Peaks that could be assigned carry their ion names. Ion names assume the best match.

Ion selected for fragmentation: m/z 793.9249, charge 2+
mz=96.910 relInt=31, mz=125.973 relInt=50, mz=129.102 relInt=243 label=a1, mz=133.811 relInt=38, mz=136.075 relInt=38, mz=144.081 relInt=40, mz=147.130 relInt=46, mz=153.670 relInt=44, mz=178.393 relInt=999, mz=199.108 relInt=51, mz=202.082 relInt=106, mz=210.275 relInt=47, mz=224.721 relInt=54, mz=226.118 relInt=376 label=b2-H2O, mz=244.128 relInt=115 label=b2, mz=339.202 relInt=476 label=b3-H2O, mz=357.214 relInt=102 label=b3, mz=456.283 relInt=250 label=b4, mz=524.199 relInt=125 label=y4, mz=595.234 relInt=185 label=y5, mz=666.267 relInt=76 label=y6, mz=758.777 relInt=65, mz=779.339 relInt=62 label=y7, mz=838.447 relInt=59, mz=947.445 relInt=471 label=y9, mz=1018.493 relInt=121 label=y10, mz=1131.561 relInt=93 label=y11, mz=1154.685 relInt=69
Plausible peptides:
1. [+57.0215]-VSLVLAPALAAC[+57.0215]GC[+57.0215]K (70%)
Observed mass: 1585.835 Da

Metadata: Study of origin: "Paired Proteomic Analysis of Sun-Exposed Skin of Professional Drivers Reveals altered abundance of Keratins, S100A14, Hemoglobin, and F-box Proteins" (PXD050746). The sample derives from Homo sapiens. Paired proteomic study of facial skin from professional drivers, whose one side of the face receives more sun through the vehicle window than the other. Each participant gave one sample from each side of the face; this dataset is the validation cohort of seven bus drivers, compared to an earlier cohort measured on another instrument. Conditions of this sample: material: facial skin (microdermabrasion sample). The peptides result from digestion with trypsin. Data were collected with HCD fragmentation on Orbitrap Fusion Lumos.